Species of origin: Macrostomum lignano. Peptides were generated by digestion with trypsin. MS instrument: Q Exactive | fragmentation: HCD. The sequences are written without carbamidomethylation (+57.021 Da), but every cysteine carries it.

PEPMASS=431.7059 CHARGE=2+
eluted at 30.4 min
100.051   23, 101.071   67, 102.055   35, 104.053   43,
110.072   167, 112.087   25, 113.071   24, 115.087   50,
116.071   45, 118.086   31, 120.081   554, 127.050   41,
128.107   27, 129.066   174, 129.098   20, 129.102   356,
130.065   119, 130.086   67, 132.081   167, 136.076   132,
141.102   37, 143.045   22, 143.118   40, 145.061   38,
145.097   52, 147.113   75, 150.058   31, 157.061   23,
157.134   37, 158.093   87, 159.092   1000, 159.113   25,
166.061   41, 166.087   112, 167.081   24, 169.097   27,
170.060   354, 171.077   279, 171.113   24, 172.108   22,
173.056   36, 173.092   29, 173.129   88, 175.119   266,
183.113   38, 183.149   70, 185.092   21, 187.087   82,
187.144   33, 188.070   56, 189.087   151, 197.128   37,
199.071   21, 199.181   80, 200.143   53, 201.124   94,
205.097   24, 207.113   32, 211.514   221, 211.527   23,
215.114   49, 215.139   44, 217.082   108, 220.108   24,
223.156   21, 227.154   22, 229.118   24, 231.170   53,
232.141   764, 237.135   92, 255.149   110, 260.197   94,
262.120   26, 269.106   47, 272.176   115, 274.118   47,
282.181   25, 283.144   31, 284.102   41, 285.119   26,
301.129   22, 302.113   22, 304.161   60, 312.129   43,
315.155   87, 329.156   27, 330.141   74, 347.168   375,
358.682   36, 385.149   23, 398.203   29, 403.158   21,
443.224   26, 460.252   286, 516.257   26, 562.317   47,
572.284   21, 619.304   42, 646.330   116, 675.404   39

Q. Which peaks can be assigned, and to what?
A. 112.087 (R-NH3 immonium), 158.093 (y1-NH3), 159.092 (W immonium), 175.119 (y1), 189.087 (a2), 199.071 (b2-H2O), 215.114 (y2-NH3), 217.082 (b2), 232.141 (y2), 315.155 (y5-NH3++), 329.156 (y3-H2O), 330.141 (y3-NH3), 347.168 (y3), 385.149 (b3-H2O), 403.158 (b3), 443.224 (y4-NH3), 460.252 (y4), 646.330 (y5)

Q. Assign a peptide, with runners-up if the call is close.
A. {"TDWLN[Deamidated]GR": 0.99}

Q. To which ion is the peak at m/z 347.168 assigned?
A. The peak at m/z 347.168 is the ion y3, which here means the last 3 residues (NGR), charge 1+.

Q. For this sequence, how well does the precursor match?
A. The expected m/z is 431.7063, making the error -1.0 ppm.